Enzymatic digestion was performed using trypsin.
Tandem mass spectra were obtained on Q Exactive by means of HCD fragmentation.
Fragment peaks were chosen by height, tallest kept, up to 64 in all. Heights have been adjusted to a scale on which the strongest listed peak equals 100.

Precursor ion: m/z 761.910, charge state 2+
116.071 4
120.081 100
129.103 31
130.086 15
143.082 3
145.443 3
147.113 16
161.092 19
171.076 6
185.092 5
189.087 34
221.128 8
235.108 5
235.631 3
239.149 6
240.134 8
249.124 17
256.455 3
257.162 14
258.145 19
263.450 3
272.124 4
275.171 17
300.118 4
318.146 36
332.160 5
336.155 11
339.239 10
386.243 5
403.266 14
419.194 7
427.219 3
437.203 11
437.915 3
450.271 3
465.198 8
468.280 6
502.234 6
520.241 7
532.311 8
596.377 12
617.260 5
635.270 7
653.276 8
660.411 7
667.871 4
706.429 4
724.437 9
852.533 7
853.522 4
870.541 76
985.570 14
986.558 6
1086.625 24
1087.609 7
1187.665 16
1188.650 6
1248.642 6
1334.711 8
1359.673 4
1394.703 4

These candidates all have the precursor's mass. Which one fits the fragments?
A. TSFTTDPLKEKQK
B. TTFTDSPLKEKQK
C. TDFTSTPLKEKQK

A fits best. b and y ions matched to peaks: 15 for A, 8 for B and 9 for C.

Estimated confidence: almost certain
Matched peaks: 147.113 y1, 275.171 y2, 403.266 y3, 532.311 y4, 660.411 y5, 870.541 y7, 985.570 y8, 1086.625 y9, 1187.665 y10, 667.871 y11(2+), 189.087 b2, 336.155 b3, 437.203 b4, 653.276 b6, 1248.642 b11, 129.103 y1-H2O, 130.086 y1-NH3, 257.162 y2-H2O, 258.145 y2-NH3, 386.243 y3-NH3, 852.533 y7-H2O, 853.522 y7-NH3, 171.076 b2-H2O, 318.146 b3-H2O, 419.194 b4-H2O, 520.241 b5-H2O, 635.270 b6-H2O, 1359.673 b12-NH3, 161.092 a2, 221.128 internal FT-CO, 235.108 internal SF, 249.124 internal FT, 339.239 internal PLK, 427.219 internal TDPL, 465.198 internal FTTD, 468.280 internal PLKE, 596.377 internal PLKEK, 724.437 internal PLKEKQ, 120.081 immonium F